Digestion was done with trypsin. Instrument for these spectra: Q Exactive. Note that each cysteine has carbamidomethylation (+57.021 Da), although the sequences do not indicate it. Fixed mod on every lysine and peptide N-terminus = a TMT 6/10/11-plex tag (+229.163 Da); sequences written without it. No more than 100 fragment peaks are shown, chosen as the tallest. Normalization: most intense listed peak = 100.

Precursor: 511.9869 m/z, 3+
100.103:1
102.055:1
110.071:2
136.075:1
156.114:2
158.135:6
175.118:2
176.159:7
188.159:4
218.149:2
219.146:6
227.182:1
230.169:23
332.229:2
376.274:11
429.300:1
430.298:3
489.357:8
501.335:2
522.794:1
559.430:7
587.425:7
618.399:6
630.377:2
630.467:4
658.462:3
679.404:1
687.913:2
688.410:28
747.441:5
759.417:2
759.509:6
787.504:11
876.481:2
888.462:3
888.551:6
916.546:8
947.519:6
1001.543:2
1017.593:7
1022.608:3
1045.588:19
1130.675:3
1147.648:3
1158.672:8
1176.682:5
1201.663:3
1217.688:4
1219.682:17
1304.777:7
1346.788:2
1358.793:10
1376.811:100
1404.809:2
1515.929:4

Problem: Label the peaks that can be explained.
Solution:
102.055  imm. E
230.169  intact tag
376.274  y1
489.357  y2
559.430  a1
587.425  b1
618.399  y3
630.467  a2
658.462  b2
747.441  y4
759.509  a3
787.504  b3
876.481  y5
888.551  a4
916.546  b4
947.519  y6
1017.593  a5
1045.588  b5
1130.675  a6
1158.672  b6

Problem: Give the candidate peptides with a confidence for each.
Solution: KAEEELK (high)

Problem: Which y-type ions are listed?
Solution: y1, y2, y3, y4, y5 and y6.

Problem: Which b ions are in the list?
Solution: b1, b2, b3, b4, b5 and b6.

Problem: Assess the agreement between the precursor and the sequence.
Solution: +0.4 ppm, based on a calculated m/z of 511.9867.